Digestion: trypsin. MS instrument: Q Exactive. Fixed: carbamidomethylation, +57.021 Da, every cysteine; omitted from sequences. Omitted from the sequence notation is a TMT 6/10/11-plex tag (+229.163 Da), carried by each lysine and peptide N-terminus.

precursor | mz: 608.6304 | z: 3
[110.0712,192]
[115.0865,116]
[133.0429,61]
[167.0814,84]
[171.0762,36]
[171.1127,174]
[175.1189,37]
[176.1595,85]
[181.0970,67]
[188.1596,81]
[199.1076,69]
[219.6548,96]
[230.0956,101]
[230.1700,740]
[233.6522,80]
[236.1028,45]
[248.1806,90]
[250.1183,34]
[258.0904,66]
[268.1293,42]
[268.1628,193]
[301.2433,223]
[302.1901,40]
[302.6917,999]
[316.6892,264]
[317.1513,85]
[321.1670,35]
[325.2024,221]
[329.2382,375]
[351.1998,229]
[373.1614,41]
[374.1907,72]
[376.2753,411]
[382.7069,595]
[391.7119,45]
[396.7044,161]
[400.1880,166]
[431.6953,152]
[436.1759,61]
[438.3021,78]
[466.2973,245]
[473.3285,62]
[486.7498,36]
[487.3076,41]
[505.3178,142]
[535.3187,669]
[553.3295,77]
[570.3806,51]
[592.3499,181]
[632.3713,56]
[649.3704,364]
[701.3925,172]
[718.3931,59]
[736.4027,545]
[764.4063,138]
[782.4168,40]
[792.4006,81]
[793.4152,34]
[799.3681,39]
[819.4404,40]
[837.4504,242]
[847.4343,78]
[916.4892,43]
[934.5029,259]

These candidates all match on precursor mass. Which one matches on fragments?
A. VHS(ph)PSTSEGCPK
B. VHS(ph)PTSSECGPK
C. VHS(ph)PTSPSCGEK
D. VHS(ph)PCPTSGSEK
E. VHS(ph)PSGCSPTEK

Result: D, VHS(ph)PCPTSGSEK. The b and y ion matches total 6 for A, 6 for B, 6 for C, 11 for D and 6 for E.

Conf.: 0.99
Peak labels:
- tag ion, 230.1700
- b3-H3PO4, 535.3187
- y5, 736.4027
- y1, 376.2753
- b1, 329.2382
- y4, 649.3704
- b4-H3PO4²⁺, 316.6892
- y7, 934.5029
- b2, 466.2973
- y6, 837.4504
- a1, 301.2433
- b3-H3PO4²⁺, 268.1628
- Imm-H, 110.0712
- y3, 592.3499
- int PT-CO, 171.1127
- b5-H3PO4²⁺, 396.7044
- y2, 505.3178
- int PC-CO, 230.0956
- b3²⁺, 317.1513
- b5-H3PO4, 792.4006
- b2²⁺, 233.6522
- a2, 438.3021
- int PT, 199.1076
- int PT-H2O, 181.0970
- int PC, 258.0904
- Imm-C(cam), 133.0429
- y5-H2O, 718.3931
- b4-H3PO4, 632.3713
- y7-H2O, 916.4892
- y2-H2O, 487.3076
- y6-H2O, 819.4404